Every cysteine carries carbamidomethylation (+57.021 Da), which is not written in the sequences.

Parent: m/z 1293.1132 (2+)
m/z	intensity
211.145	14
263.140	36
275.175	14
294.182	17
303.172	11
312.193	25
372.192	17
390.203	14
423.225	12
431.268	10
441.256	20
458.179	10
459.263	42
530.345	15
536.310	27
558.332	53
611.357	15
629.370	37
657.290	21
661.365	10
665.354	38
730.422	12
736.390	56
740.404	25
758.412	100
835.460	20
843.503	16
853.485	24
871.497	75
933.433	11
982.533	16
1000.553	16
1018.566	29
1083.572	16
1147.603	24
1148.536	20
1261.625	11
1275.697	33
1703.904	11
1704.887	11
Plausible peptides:
* (+42.01)-LFSFSESDLQQLSQYISEYMK 40%
Fragment ions: y5 (657.290); y7 (933.433); y9 (1148.536); y10 (1261.625); b2 (303.172); b3 (390.203); b3-H2O (372.192); a2 (275.175)

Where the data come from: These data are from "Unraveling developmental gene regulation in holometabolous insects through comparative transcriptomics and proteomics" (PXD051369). The sample comes from Bombyx mori. Sample details: material: whole animal; time: pupa, day 3 post-pupation; stage: pupa. Cleavage enzyme: trypsin. Fragmentation was carried out by HCD, with Orbitrap Exploris 480 as the instrument.